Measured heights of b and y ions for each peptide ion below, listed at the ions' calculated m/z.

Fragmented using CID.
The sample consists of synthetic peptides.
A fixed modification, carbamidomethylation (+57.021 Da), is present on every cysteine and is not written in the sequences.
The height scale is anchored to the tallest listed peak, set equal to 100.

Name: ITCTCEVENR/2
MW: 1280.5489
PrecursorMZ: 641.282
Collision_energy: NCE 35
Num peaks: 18
215.139 8 b2
289.162 20 y2
375.170 4 b3
403.677 1 y6^2
418.204 49 y3
476.217 6 b4
517.273 27 y4
534.216 100 y8^2
584.740 39 y9^2
646.315 6 y5
765.291 10 b6
806.346 36 y6
864.359 20 b7
907.394 43 y7
993.402 9 b8
1067.424 45 y8
1107.445 5 b9
1168.472 4 y9

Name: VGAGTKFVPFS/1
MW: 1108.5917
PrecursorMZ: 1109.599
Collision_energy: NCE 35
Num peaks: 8
514.298 6 b6
661.367 10 b7
724.403 4 y6
760.435 100 b8
857.488 2 b9
882.472 1 y8
953.509 1 y9
1004.556 13 b10

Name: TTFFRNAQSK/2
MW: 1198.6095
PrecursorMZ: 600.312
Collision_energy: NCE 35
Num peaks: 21
203.103 6 b2
234.145 28 y2
274.145 30 y5^2
327.174 16 b5^2
362.203 4 y3
425.730 6 y7^2
433.241 8 y4
483.743 18 b8^2
497.239 2 b4
499.264 96 y8^2
527.259 8 b9^2
547.283 14 y5
549.788 28 y9^2
653.341 14 b5
703.385 16 y6
767.383 10 b6
838.421 34 b7
850.453 30 y7
966.479 100 b8
997.521 30 y8
1053.511 38 b9

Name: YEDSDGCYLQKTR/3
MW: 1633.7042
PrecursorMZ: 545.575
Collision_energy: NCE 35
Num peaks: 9
202.634 4 y3^2
266.664 1 y4^2
293.113 10 b2
408.140 3 b3
513.263 5 y8^2
570.777 3 y9^2
614.293 12 y10^2
671.806 100 y11^2
736.328 15 y12^2

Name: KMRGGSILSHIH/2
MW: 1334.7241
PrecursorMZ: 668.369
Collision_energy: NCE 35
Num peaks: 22
269.161 10 y2
406.220 3 y3
416.244 3 b3
422.247 1 b8^2
465.763 2 b9^2
473.265 1 b4
493.252 6 y4
534.293 30 b10^2
538.802 5 y10^2
590.835 100 b11^2
604.322 17 y11^2
606.336 7 y5
617.319 2 b6
719.420 3 y6
730.403 5 b7
843.487 16 b8
863.473 2 y8
920.495 7 y9
930.519 6 b9
1067.578 23 b10
1180.662 67 b11
1207.636 2 y11

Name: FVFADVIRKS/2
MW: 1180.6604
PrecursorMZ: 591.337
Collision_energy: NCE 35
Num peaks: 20
234.145 3 y2
247.144 25 b2
359.216 2 y6^2
390.246 10 y3
394.213 13 b3
394.735 4 y7^2
465.250 5 b4
468.269 100 y8^2
474.769 3 b8^2
503.330 16 y4
517.803 12 y9^2
538.816 5 b9^2
580.277 7 b5
602.398 22 y5
679.345 6 b6
717.425 32 y6
788.462 29 y7
792.429 2 b7
935.531 53 y8
948.530 10 b8